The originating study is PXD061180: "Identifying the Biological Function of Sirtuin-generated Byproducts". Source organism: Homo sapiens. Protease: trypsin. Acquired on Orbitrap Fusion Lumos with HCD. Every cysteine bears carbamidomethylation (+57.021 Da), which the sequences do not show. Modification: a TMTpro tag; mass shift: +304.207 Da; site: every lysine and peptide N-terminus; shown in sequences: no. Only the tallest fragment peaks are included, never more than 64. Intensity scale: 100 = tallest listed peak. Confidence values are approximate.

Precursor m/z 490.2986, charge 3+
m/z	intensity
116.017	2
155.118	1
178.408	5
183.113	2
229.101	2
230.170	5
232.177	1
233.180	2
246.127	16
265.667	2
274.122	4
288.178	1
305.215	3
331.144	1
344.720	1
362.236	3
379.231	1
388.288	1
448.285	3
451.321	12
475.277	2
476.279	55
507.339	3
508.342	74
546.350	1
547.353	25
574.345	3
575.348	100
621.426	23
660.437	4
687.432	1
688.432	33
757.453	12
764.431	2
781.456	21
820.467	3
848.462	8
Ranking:
* GNVICLGK	high
PTMs: only the fixed ones
Calculated mass: 1467.8729 Da
Share of listed intensity explained: 89%
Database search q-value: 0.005
Protein match: NACHT, LRR and PYD domains-containing protein 2 (NLRP2, Q9NX02)
Position in protein: 139-146
Protein's organism: Homo sapiens
Labelled peaks:
- 451.321: y1
- 508.342: y2
- 621.426: y3
- 781.456: y4
- 362.236: b1
- 476.279: b2
- 575.348: b3
- 688.432: b4
- 848.462: b5
- 764.431: y4-17
- 448.285: a2
- 547.353: a3
- 660.437: a4
- 820.467: a5
- 246.127: int(IC-28)
- 274.122: int(IC)
- 331.144: int(CLG)
- 305.215: cleaved tag